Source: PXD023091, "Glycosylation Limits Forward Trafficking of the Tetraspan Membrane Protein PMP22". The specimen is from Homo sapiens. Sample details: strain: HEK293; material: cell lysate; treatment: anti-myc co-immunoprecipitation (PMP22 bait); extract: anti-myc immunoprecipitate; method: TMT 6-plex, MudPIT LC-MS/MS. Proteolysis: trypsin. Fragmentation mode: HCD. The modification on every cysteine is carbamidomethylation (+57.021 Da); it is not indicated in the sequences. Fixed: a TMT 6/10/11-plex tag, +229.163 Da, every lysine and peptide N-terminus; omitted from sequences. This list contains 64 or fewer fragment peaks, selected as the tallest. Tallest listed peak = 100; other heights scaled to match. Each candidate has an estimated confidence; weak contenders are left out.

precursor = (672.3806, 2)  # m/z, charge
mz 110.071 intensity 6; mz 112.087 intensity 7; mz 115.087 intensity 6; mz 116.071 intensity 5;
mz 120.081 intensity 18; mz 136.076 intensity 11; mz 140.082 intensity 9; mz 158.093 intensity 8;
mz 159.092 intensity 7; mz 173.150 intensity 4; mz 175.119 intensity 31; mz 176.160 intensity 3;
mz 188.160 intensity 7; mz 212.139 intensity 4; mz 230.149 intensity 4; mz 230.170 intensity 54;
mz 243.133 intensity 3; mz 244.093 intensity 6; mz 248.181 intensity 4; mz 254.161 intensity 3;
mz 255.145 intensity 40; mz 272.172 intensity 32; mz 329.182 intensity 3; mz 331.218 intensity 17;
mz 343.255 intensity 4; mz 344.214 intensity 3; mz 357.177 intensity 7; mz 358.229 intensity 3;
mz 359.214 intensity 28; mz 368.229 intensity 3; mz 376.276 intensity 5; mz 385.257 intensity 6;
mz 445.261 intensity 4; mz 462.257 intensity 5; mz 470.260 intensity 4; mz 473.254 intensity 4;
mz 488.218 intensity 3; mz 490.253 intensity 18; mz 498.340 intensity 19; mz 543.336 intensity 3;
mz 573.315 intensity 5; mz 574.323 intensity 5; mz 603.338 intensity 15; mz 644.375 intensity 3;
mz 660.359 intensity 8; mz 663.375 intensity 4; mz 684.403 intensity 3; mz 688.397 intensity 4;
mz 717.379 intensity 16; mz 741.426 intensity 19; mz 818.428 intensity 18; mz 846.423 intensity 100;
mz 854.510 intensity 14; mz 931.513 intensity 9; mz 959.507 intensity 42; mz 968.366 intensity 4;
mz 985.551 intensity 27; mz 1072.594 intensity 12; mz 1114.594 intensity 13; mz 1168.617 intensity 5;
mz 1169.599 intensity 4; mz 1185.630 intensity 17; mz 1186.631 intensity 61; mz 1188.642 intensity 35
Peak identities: 175.12 (y1) | 272.17 (y2) | 385.26 (y3) | 498.34 (y4) | 684.40 (y6) | 741.43 (y7) | 854.51 (y8) | 985.55 (y9) | 359.21 (b1) | 490.25 (b2) | 603.34 (b3) | 660.36 (b4) | 717.38 (b5) | 846.42 (b6) | 959.51 (b7) | 1072.59 (b8) | 158.09 (y1-NH3) | 254.16 (y2-H2O) | 255.15 (y2-NH3) | 368.23 (y3-NH3) | 331.22 (a1) | 462.26 (a2) | 818.43 (a6) | 931.51 (a7) | 663.38 (precursor-H2O++) | 243.13 (EI internal) | 244.09 (GGE internal) | 357.18 (LGGE internal) | 112.09 (imm(R-NH3)) | 230.17 (intact tag)
Ranking:
* EMLGGEIIPR | 99%
Molecular formula: C56[13C]4H103N14[15N]O17S
Theoretical neutral mass: 1342.7482 Da
Mass error: -1.1 ppm
Share of listed intensity explained: 67%
Bonds covered: 9 of 9
Organism: Homo sapiens
Order taken from the database: none